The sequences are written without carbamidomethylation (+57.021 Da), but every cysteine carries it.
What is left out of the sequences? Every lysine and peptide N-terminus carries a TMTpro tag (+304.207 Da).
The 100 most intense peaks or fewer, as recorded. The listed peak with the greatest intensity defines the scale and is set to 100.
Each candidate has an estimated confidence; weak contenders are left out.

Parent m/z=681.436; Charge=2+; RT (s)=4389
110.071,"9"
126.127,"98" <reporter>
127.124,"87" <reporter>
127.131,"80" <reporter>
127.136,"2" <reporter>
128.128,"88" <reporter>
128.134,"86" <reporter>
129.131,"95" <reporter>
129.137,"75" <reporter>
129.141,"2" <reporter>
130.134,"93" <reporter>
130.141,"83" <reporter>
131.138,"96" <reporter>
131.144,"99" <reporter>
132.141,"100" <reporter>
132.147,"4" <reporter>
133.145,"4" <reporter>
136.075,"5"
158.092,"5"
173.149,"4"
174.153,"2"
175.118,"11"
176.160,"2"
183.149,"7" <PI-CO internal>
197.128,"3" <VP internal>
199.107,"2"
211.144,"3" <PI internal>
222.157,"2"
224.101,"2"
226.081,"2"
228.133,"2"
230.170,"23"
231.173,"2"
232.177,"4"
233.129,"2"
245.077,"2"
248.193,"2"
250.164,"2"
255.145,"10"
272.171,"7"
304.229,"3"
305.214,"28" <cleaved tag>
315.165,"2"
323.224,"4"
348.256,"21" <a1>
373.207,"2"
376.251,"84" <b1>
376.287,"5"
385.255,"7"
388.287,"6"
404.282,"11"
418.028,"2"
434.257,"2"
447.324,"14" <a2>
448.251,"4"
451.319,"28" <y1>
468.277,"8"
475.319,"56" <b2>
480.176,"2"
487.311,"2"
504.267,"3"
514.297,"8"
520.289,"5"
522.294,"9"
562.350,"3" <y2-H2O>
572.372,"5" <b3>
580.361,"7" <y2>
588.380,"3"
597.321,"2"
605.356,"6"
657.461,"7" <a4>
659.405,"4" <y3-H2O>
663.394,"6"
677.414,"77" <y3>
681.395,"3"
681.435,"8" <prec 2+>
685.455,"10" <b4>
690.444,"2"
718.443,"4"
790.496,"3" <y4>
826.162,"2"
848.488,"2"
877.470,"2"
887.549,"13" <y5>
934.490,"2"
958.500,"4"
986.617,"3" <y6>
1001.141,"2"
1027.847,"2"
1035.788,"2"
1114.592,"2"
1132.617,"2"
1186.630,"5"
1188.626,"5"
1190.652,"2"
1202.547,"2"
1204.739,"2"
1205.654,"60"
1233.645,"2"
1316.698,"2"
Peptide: AVPIPEK
Posterior probability: 99%
Other contenders: none close
Elemental formula: C51[13C]14H110N10[15N]4O16; From protein: PRKR-interacting protein 1 (Prkrip1, Q9CWV6); Order not fixed by the main ion series: none
Apparently also in the isolation window: VSNLEELPR (2+, m/z 680.89): 175.118 y1; 272.171 y2; 385.255 y3; 514.297 y4; 605.356 b3; 718.443 b4

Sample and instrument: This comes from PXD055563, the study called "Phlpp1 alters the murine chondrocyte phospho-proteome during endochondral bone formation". The origin of the sample is Mus musculus. For digestion, trypsin was used. The mass spectrometer used for acquisition was Orbitrap Fusion Lumos.